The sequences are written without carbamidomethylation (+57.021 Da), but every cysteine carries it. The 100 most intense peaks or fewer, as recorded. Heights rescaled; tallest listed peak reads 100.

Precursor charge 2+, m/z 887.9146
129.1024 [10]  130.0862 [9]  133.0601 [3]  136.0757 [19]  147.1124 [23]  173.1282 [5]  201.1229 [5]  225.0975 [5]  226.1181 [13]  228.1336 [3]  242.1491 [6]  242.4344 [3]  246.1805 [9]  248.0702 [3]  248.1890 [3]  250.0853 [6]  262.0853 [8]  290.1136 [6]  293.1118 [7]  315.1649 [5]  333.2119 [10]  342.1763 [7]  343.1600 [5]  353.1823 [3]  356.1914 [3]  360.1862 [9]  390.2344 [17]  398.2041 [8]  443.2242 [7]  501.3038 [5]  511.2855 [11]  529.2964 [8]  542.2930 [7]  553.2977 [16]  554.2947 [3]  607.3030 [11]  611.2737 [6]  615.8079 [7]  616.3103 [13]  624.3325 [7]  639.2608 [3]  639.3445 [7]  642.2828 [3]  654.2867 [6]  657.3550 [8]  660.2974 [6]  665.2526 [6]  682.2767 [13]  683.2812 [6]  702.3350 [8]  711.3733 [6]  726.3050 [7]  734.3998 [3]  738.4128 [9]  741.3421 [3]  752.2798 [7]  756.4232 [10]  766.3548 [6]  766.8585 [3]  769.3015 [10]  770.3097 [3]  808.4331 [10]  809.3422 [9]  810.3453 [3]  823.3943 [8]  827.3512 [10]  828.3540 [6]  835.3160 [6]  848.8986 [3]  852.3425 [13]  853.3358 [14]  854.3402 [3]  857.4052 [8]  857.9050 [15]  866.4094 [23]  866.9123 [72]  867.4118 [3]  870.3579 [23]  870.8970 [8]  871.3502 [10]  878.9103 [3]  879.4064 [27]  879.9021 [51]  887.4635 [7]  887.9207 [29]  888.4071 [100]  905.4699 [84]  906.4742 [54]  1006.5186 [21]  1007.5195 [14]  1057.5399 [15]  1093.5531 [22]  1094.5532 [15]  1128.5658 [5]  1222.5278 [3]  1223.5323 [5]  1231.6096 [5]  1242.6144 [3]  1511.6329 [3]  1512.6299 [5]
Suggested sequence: (+43.01)-SLEGDHSTPPSAYGSVK
Confidence in the match: secure
Other possibilities: nothing close
Modified residues: carbamylation on the N-terminus; Bond coverage: 12 of 16; Order taken from the database: S1-L2, E3-D5
What each peak is: y9 905.4699 | y9 isotope 906.4742 | prec-NH3++ isotope 879.9021 | prec-NH3++ 879.4064 | b8 870.3579 | y1 147.1124 | y11 1093.5531 | y10 1006.5186 | imm. Y 136.0757 | y4 390.2344 | y5 553.2977 | y11 isotope 1094.5532 | y10 isotope 1007.5195 | b2-H2O 226.1181 | b8-H2O 852.3425 | b6 682.2767 | y6-NH3 607.3030 | y3 333.2119 | y1-H2O 129.1024 | b7 769.3015 | y1-NH3 130.0862 | y2 246.1805 | y6 624.3325 | y12++ 615.8079 | a6 654.2867 | y7 711.3733 | y15++ 766.3548 | b6 isotope 683.2812 | int. HS 225.0975 | b12 1222.5278 | prec-H2O++ 878.9103 | int. PPSA 353.1823 | b7 isotope 770.3097 | b15-H2O 1511.6329 | y15++ isotope 766.8585

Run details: Derived from Homo sapiens. Sample details: strain: HCA2-hTert; material: primary fibroblasts; genotype: wild type; treatment: heavy SILAC labeling (13C6 Arg, 13C6 Lys); time: 4 days of labeling; medium: SILAC MEM with 15% dialyzed FBS; setting: confluent quiescent culture; fraction: 3. Ion dissociation was performed by HCD.